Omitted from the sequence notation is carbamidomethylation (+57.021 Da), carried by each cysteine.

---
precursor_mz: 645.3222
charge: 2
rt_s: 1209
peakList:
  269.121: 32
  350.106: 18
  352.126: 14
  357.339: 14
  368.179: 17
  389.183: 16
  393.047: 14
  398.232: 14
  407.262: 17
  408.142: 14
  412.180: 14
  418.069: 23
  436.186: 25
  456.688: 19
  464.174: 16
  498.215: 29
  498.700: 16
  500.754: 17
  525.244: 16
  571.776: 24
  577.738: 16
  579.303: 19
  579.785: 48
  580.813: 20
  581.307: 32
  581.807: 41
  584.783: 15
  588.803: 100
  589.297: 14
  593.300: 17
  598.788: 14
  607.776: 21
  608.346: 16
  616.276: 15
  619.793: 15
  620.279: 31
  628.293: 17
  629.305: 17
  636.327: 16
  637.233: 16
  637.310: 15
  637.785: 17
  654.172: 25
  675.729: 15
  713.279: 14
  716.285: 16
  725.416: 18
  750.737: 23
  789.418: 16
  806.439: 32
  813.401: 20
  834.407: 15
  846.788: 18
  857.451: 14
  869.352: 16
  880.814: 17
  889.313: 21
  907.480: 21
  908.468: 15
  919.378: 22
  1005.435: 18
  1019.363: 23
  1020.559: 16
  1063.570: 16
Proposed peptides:
* NPGNTQAAEIFK 90%
Mods: none
Monoisotopic mass: 1288.6412 Da
Mass error: -8.8 ppm
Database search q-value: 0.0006
Measured neutral mass: 1288.630 Da
Fragment annotation: b3 at 269.121 | y3 at 407.262 | y11-H2O^2 at 579.303 | y11-NH3^2 at 579.785 | p-H2O^2 at 636.327 | y7-NH3 at 789.418 | y7 at 806.439 | y8 at 907.480

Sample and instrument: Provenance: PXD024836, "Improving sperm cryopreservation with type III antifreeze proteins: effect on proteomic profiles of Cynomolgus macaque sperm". The sample: organism: Macaca fascicularis; material: sperm. The enzyme used for digestion was trypsin. What were the spectra measured on? timsTOF Pro.